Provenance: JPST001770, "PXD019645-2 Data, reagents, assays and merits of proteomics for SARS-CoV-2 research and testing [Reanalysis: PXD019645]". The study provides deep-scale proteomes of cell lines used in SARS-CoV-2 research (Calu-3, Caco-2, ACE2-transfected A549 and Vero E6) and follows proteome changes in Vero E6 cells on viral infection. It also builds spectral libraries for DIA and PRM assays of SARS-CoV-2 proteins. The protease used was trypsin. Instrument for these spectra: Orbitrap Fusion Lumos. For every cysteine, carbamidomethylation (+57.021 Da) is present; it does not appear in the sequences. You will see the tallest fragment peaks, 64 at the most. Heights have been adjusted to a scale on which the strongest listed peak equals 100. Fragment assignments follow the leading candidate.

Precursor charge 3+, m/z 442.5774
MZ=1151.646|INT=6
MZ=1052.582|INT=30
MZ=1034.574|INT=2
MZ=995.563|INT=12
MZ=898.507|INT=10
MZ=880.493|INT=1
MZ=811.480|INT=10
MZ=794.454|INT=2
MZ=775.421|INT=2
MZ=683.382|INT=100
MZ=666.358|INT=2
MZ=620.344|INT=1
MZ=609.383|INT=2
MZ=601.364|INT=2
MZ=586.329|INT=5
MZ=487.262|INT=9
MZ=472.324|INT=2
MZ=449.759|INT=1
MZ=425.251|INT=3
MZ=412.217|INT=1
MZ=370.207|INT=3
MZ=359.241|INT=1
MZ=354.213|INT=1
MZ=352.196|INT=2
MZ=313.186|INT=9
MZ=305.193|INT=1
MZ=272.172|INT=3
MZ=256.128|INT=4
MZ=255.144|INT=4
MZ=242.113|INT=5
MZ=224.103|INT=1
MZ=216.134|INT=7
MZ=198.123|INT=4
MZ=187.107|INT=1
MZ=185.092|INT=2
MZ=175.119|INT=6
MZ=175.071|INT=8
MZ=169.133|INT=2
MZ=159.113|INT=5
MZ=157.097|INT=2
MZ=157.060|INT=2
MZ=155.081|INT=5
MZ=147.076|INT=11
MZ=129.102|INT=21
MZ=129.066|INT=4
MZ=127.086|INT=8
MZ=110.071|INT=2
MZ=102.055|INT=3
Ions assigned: int. GP-CO at 127.086, int. VG-CO at 129.102, a2 at 147.076, int. GP at 155.081, b2-H2O at 157.060, int. VG at 157.097, int. SV-CO at 159.113, b2 at 175.071, y1 at 175.119, int. PS at 185.092, int. SV at 187.107, int. SK-H2O at 198.123, int. SK at 216.134, int. GPS-H2O at 224.103, int. GPS at 242.113, y2-NH3 at 255.144, b3-H2O at 256.128, y2 at 272.172, int. PSK at 313.186, int. GPSK at 370.207, int. PVSQ at 412.217, y8(2+) at 449.759, y4 at 487.262, y5 at 586.329, y6-NH3 at 666.358, y6 at 683.382, y7-NH3 at 794.454, y7 at 811.480, y8-H2O at 880.493, y8 at 898.507, y9 at 995.563, y10-H2O at 1034.574, y10 at 1052.582, y11 at 1151.646
Leading candidate: SSVGPSKPVSQPR 99%
Mods: none
Formula: C56H96N18O19
Precursor error: +0.3 ppm
Share of listed intensity explained: 92%
Backbone bonds with an ion: 10 of 12
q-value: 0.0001
Precursor neutral mass: 1324.710 Da